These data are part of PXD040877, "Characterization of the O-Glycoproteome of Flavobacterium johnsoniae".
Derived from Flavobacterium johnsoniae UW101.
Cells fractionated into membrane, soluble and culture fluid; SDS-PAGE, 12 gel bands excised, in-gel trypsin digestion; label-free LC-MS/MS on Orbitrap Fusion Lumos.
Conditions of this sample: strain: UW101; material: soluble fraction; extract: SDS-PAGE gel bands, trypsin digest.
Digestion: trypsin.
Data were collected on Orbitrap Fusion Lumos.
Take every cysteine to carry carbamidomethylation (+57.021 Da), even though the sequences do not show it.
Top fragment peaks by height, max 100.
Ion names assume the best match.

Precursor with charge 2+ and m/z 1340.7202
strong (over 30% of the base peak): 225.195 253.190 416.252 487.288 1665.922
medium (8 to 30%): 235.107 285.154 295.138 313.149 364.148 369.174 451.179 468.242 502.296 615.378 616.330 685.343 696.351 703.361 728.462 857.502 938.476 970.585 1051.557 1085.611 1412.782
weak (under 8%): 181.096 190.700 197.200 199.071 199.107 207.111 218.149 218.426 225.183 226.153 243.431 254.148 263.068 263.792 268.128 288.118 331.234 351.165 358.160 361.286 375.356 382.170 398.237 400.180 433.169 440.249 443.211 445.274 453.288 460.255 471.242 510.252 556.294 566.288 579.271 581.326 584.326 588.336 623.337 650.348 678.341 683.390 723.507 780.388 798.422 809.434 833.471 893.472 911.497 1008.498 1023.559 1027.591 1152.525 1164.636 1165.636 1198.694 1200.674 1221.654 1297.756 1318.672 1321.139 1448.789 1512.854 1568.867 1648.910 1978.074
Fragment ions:
| m/z | ion |
|---|---|
| 218.149 | y2 |
| 331.234 | y3 |
| 445.274 | y4 |
| 502.296 | y5 |
| 615.378 | y6 |
| 728.462 | y7 |
| 857.502 | y8 |
| 970.585 | y9 |
| 1085.611 | y10 |
| 1198.694 | y11 |
| 1297.756 | y12 |
| 1412.782 | y13 |
| 1568.867 | y15 |
| 1665.922 | y16 |
| 833.471 | y16^2 |
| 1978.074 | y19 |
| 253.190 | b2 |
| 416.252 | b3 |
| 487.288 | b4 |
| 616.330 | b5 |
| 703.361 | b6 |
| 1648.910 | y16-NH3 |
| 398.237 | b3-H2O |
| 225.195 | a2 |
| 588.336 | a5 |
| 181.096 | internal PT-H2O |
| 199.107 | internal PT |
| 207.111 | internal YA-CO |
| 235.107 | internal YA |
| 254.148 | internal PGV |
| 285.154 | internal LGN |
| 288.118 | internal AES |
| 295.138 | internal PTN-H2O |
| 313.149 | internal PTN |
| 358.160 | internal DLE |
| 364.148 | internal YAE |
| 369.174 | internal PGVD |
| 400.180 | internal SPTN |
| 443.211 | internal DVID |
| 451.179 | internal YAES |
| 468.242 | internal PGVDV |
| 471.242 | internal IDLE |
| 566.288 | internal PTNPGV |
| 581.326 | internal PGVDVI |
Suggested sequence: (+26.02)-ILYAESPTNPGVDVIDLELLGNIAK 90%
Modifications: an acetaldehyde adduct on the N-terminus
Monoisotopic mass: 2679.4371 Da
Share of listed intensity explained: 78%
Cleavages seen: 19 of 24
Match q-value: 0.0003
Protein: O-succinylhomoserine sulfhydrylase (metZ, A5FJU8)
Taxon: Flavobacterium johnsoniae
Stretches of unproven order: I1-L2, P7-N9, G11-V12, A24-K25